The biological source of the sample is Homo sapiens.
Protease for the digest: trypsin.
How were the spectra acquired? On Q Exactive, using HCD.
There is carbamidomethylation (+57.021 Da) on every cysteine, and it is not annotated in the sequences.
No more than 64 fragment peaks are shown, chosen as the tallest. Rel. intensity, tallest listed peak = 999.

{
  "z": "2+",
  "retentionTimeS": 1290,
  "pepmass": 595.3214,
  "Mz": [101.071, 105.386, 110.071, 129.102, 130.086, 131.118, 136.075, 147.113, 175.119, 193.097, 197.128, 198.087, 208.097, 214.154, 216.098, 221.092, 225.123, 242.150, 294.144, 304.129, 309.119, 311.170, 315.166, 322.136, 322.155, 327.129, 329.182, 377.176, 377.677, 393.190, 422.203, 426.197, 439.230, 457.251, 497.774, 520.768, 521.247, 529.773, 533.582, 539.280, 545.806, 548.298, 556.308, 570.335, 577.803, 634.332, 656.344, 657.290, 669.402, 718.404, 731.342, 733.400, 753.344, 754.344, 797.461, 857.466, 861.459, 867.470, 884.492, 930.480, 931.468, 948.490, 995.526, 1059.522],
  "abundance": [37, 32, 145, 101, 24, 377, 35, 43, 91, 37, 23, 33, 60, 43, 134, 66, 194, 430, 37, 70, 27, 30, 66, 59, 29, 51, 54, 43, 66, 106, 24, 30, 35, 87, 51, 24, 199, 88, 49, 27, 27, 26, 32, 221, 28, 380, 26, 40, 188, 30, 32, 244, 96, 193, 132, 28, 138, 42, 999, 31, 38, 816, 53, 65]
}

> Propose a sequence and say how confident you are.
LQSQVLQAM(ox)R
Assignment confidence: firm

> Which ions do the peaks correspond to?
y8-CH4SO	884.492
y8	948.490
b2	242.150
y5	634.332
y6	733.400
y5-CH4SO	570.335
y4	521.247
b2-NH3	225.123
y6-CH4SO	669.402
y7	861.459
QS internal	216.098
y7-CH4SO	797.461
y3	393.190
y1	175.119
y9-H2O²⁺	529.773
y4-CH4SO	457.251
SQV internal	315.166
y9-NH3	1059.522
b3	329.182
a2	214.154
y8-NH3	931.468
immonium Q	101.071
b4-H2O	439.230
QS-H2O internal	198.087
b5	556.308
y8-H2O	930.480
b3-H2O	311.170
y2	322.155
b5-NH3	539.280